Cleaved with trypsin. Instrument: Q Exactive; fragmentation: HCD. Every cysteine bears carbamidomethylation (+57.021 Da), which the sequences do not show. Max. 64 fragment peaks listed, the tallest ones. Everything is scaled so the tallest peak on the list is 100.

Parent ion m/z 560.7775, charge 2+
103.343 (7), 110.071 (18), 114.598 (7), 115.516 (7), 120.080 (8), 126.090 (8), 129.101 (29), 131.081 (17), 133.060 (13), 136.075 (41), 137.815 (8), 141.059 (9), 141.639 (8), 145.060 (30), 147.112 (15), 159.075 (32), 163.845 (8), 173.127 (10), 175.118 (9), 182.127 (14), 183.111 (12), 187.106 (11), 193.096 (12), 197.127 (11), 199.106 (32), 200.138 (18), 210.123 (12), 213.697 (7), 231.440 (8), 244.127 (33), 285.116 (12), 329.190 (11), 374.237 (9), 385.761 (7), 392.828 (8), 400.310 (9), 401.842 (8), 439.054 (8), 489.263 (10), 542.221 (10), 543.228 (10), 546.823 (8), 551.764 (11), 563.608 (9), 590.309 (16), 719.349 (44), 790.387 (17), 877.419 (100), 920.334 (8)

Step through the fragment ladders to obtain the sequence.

A precursor at m/z 560.7775 with charge 2+ means a neutral mass of 1119.540 Da.

Take water plus a proton (19.018) as the start and read the y series from the C-terminus:
y1 147.112: +128.094 = K
y3 374.237: +227.125 = a mass that would fit A + R, or L/I + N, or Q + V
y4 489.263: +115.026 = D
y5 590.309: +101.046 = T
y6 719.349: +129.040 = E
y7 790.387: +71.038 = A
y8 877.419: +87.032 = S
From the last y ion to the whole peptide (MH+): 243.13 = a mass that would fit D + K, or R + S

The b series goes from the N-terminus, and its starting value is a proton (1.007):
b2 145.060: +144.053 = a mass that would fit G + S
b3 244.127: +99.067 = V

Reading, N- to C-terminus: <gap 144.053>VSAETD<gap 227.125>K (unresolved stretches are given as masses).

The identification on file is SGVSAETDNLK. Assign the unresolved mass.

The gap of 144.053 is SG, calculated 144.053.
The gap of 227.125 is NL, calculated 227.127.
Its calculated mass is 1119.541 Da, and the precursor gives 1119.540.

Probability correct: 99%
Identified fragments: y1-H2O = 129.101 | b2 = 145.060 | y1 = 147.112 | b3 = 244.127 | y3 = 374.237 | y4 = 489.263 | prec-H2O^2+ = 551.764 | y5 = 590.309 | y6 = 719.349 | y7 = 790.387 | y8 = 877.419